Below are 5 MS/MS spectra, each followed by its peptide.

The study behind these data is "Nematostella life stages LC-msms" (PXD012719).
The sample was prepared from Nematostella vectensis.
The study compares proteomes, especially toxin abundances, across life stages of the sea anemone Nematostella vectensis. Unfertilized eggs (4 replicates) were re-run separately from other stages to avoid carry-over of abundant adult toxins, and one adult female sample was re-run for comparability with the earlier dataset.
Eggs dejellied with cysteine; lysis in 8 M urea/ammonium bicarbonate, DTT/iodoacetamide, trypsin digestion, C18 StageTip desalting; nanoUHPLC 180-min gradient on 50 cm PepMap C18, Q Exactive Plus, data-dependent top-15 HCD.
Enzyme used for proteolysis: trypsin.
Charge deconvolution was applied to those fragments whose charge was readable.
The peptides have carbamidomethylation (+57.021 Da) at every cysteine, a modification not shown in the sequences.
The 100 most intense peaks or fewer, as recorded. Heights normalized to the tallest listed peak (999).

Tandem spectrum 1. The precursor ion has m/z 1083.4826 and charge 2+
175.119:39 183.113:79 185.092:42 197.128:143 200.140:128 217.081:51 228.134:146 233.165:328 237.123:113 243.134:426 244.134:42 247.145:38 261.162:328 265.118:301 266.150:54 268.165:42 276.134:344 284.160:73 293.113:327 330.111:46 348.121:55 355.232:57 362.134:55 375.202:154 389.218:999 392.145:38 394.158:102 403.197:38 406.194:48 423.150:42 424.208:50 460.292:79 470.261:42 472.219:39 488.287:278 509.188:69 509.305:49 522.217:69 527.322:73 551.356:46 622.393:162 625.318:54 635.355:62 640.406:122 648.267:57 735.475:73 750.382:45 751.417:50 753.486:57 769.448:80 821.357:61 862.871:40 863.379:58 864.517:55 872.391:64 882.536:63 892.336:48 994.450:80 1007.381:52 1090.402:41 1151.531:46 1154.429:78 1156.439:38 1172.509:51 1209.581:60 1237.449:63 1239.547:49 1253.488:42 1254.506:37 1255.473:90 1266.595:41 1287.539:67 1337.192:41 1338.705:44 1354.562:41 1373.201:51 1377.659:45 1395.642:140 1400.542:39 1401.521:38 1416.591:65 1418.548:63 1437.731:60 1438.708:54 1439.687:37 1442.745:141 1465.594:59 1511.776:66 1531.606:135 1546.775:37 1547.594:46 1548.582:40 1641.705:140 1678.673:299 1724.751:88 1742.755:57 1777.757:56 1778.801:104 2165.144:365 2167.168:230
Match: IFQVFDEDKSGEMDTYEL (confidence 99%)
Precursor error: -0.2 ppm | Bonds covered: 12 of 17 | Order not shown by the fragments: I1-F2, K9-S10, M13-D14, Y16-L18
Peak annotations: 200.140 is internal-QV-CO | 217.081 is internal-DT | 228.134 is internal-QV | 233.165 is a(2) | 237.123 is internal-TY-CO | 243.134 is y(2)-H2O | 247.145 is internal-VF | 261.162 is b(2) | 265.118 is internal-TY | 276.134 is internal-FQ | 293.113 is internal-YE | 330.111 is internal-MDT-H2O | 348.121 is internal-MDT | 375.202 is internal-FQV | 389.218 is b(3) | 392.145 is internal-FDE | 394.158 is internal-TYE | 406.194 is y(3)-H2O | 424.208 is y(3) | 460.292 is a(4) | 488.287 is b(4) | 509.188 is internal-DTYE | 635.355 is b(5) | 750.382 is b(6) | 821.357 is b(14)++ | 862.871 is b(15)-H2O++ | 863.379 is b(15)-NH3++ | 994.450 is b(8) | 1172.509 is y(10) | 1209.581 is b(10) | 1266.595 is b(11) | 1287.539 is y(11) | 1395.642 is b(12) | 1416.591 is y(12) | 1531.606 is y(13) | 1641.705 is b(14) | 1678.673 is y(14) | 1724.751 is b(15)-H2O | 1742.755 is b(15) | 1777.757 is y(15)

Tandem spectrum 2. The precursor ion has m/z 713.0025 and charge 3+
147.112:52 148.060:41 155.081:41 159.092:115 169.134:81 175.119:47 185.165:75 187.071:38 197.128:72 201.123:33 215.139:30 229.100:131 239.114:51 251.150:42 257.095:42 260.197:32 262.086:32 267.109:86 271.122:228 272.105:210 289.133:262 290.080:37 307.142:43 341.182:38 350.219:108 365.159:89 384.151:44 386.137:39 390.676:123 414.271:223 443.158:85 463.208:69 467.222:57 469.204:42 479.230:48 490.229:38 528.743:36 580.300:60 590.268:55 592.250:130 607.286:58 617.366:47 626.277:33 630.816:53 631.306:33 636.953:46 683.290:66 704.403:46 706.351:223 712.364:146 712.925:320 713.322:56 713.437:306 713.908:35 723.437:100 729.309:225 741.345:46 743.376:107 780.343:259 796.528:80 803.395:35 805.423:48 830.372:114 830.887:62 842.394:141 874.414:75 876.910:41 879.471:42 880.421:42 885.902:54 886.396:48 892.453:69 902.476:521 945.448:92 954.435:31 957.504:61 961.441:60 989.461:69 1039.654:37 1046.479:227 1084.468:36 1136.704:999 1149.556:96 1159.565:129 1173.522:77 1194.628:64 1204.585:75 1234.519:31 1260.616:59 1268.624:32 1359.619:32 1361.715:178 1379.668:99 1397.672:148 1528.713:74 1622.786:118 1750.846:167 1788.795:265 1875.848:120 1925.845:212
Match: IDHTLYMACEPVVQTACK at M+1 (confidence 99%)
Bonds covered: 14 of 17 | Order not shown by the fragments: I1-D2, C9-E10, T15-A16
Peak annotations: 147.112 is y(1) | 201.123 is a(2) | 289.133 is y(2)-H2O | 307.142 is y(2) | 467.222 is b(4) | 479.230 is y(4) | 580.300 is b(5) | 590.268 is y(5)-NH3 | 607.286 is y(5) | 706.351 is y(6) | 743.376 is b(6) | 805.423 is y(7) | 874.414 is b(7) | 876.910 is y(15)-H2O++ | 885.902 is y(15)++ | 886.396 is y(15)++ iso1 | 902.476 is y(8) | 945.448 is b(8) | 954.435 is y(16)++ | 1173.522 is y(10)-H2O | 1234.519 is b(10)

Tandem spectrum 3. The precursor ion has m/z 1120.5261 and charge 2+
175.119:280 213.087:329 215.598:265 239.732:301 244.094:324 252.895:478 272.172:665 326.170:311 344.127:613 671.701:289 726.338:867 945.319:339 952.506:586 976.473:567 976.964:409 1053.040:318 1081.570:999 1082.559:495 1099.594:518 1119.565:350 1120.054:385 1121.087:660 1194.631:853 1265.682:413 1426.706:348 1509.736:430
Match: WTPMDVEDALELLSSGFSNK at M+1 (confidence 90%)
Bonds covered: 6 of 19 | Order not shown by the fragments: W1-T2, P3-V6, E7-D8, L10-E11, S14-K20
Peak annotations: 344.127 is internal-PMD | 726.338 is y(7) | 952.506 is y(9) | 976.473 is y(18)++ | 1194.631 is y(11) | 1265.682 is y(12) | 1509.736 is y(14)

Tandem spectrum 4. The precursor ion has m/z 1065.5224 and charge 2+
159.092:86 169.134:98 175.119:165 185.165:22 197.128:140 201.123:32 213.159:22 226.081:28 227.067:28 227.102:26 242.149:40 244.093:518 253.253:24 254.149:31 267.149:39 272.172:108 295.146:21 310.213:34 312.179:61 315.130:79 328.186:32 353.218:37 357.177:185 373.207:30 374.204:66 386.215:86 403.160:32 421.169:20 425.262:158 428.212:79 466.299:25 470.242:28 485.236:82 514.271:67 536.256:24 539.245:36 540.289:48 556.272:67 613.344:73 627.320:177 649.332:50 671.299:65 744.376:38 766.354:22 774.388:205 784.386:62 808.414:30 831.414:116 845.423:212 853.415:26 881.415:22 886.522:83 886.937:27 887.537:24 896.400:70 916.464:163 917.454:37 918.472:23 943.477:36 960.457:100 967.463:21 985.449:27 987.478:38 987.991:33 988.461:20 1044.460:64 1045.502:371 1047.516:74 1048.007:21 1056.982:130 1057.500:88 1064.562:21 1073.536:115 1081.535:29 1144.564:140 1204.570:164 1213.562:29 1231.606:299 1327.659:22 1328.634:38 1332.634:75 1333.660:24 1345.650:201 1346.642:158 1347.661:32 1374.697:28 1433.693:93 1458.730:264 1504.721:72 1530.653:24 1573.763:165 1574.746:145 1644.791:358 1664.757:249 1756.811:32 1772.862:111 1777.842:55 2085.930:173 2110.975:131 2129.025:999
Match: DQLQADLNSVEAAFSDLHR at M+1 (confidence 99%)
Bonds covered: 17 of 18 | Order not shown by the fragments: D1-Q2
Peak annotations: 175.119 is y(1) | 226.081 is b(2)-H2O | 227.067 is b(2)-NH3 | 242.149 is internal-QL | 244.093 is b(2) | 312.179 is y(2) | 315.130 is internal-QAD | 357.177 is b(3) | 421.169 is internal-AFSD | 425.262 is y(3) | 428.212 is internal-LQAD | 485.236 is b(4) | 539.245 is b(5)-NH3 | 540.289 is y(4) | 556.272 is b(5) | 627.320 is y(5) | 671.299 is b(6) | 774.388 is y(6) | 784.386 is b(7) | 845.423 is y(7) | 886.937 is y(16)++ | 916.464 is y(8) | 943.477 is y(17)++ | 985.449 is b(9) | 1045.502 is y(9) | 1144.564 is y(10) | 1213.562 is b(11) | 1231.606 is y(11) | 1328.634 is y(12)-NH3 | 1345.650 is y(12) | 1458.730 is y(13) | 1573.763 is y(14) | 1644.791 is y(15) | 1772.862 is y(16) | 2129.025 is precursor

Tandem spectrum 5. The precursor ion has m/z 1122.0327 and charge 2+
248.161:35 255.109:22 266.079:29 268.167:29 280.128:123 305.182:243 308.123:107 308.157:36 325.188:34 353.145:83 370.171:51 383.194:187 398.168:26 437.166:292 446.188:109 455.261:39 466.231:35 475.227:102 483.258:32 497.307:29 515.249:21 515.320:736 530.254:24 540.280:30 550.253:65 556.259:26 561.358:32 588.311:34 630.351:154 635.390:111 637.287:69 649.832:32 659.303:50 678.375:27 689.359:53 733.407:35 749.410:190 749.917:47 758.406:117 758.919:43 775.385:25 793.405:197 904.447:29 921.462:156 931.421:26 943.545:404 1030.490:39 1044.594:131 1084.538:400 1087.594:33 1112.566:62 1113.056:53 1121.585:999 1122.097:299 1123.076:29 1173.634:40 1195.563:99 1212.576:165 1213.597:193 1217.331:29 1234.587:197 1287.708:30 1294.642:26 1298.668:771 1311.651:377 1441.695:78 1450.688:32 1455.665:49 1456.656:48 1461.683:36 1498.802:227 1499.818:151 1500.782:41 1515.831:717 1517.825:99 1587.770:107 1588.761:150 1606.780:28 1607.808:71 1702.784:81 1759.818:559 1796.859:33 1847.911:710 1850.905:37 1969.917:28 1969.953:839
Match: GTNPLGDFEVQYQYDPIGTK at M+1 (confidence 99%)
Bonds covered: 14 of 19 | Order not shown by the fragments: G1-N3, F8-E9, P16-I17, T19-K20
Peak annotations: 248.161 is y(2) | 255.109 is b(3)-H2O | 268.167 is internal-PLG | 305.182 is y(3) | 325.188 is internal-NPL | 353.145 is b(4)-NH3 | 370.171 is b(4) | 383.194 is internal-PLGD | 455.261 is a(5) | 466.231 is b(5)-NH3 | 483.258 is b(5) | 497.307 is y(5)-H2O | 515.320 is y(5) | 540.280 is b(6) | 630.351 is y(6) | 637.287 is b(7)-H2O | 659.303 is internal-PLGDFE | 775.385 is y(7)-H2O | 793.405 is y(7) | 904.447 is y(8)-NH3 | 921.462 is y(8) | 931.421 is b(9) | 1030.490 is b(10) | 1084.538 is y(9) | 1195.563 is y(10)-NH3 | 1212.576 is y(10) | 1294.642 is y(11)-NH3 | 1311.651 is y(11) | 1587.770 is y(13) | 1588.761 is y(13) iso1 | 1702.784 is y(14) | 1759.818 is y(15) | 1969.953 is y(17)